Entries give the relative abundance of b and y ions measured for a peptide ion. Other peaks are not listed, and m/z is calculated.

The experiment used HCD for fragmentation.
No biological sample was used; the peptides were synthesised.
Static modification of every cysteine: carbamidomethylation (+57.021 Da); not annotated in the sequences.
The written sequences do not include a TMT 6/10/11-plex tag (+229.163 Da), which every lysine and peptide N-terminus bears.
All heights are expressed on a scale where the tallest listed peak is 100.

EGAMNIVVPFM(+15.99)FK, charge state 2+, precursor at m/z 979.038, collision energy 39
359.213 ... 42 (b1)
376.276 ... 59 (y1)
416.234 ... 30 (b2)
487.271 ... 59 (b3)
523.344 ... 39 (y2)
618.312 ... 38 (b4)
670.380 ... 4 (y3)
732.355 ... 100 (b5)
817.448 ... 31 (y4)
845.439 ... 84 (b6)
914.501 ... 23 (y5)
944.507 ... 91 (b7)
1013.569 ... 4 (y6)
1043.576 ... 61 (b8)
1112.638 ... 3 (y7)
1287.697 ... 1 (b10)

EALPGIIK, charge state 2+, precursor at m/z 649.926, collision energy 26
359.213 ... 16 (b1)
376.276 ... 18 (y1)
378.763 ... 2 (y5++)
430.250 ... 26 (b2)
489.360 ... 9 (y2)
543.334 ... 81 (b3)
602.444 ... 2 (y3)
640.387 ... 3 (b4)
659.465 ... 4 (y4)
697.408 ... 3 (b5)
756.518 ... 100 (y5)
810.492 ... 10 (b6)
869.602 ... 11 (y6)
923.576 ... 10 (b7)
940.639 ... 12 (y7)

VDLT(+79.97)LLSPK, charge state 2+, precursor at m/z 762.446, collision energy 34
329.239 ... 23 (b1)
376.276 ... 25 (y1)
444.266 ... 73 (b2)
473.328 ... 100 (y2)
557.350 ... 24 (b3)
560.361 ... 56 (y3)
673.445 ... 34 (y4)
786.529 ... 33 (y5)
851.448 ... 2 (b5)
964.532 ... 7 (b6)
1051.564 ... 3 (b7)
1080.627 ... 4 (y7)